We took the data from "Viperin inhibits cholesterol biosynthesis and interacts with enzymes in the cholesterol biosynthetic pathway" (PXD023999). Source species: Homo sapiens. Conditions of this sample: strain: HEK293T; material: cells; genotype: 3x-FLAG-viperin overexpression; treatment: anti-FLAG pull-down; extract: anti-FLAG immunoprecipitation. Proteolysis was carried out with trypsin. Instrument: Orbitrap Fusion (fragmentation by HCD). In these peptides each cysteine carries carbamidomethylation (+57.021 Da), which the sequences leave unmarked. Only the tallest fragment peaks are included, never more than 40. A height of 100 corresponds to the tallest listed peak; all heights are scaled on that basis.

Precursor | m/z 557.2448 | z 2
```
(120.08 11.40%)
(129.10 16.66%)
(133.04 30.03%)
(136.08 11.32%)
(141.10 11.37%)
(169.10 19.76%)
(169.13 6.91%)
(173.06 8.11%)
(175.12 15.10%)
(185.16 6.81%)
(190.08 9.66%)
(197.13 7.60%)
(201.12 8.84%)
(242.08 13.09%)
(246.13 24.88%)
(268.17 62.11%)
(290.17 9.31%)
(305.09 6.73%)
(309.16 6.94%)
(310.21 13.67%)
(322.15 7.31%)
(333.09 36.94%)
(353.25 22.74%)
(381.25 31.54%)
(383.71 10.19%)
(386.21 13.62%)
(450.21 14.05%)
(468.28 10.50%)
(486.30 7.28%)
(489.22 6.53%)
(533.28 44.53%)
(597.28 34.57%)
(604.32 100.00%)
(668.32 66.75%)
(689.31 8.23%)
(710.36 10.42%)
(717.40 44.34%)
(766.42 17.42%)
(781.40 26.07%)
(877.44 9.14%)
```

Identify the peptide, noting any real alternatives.
* GDCLAFQM(+15.99)R - 0.99

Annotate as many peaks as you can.
| m/z | ion |
|---|---|
| 604.32 | y5-CH4SO |
| 668.32 | y5 |
| 533.28 | y4-CH4SO |
| 717.40 | y6-CH4SO |
| 333.09 | b3 |
| 597.28 | y4 |
| 133.04 | immonium C(cam) |
| 781.40 | y6 |
| 175.12 | y1 |
| 450.21 | y3 |
| 386.21 | y3-CH4SO |
| 120.08 | immonium F |
| 877.44 | y7-CH4SO |
| 173.06 | b2 |
| 322.15 | y2 |
| 305.09 | a3 |

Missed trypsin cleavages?
No missed sites.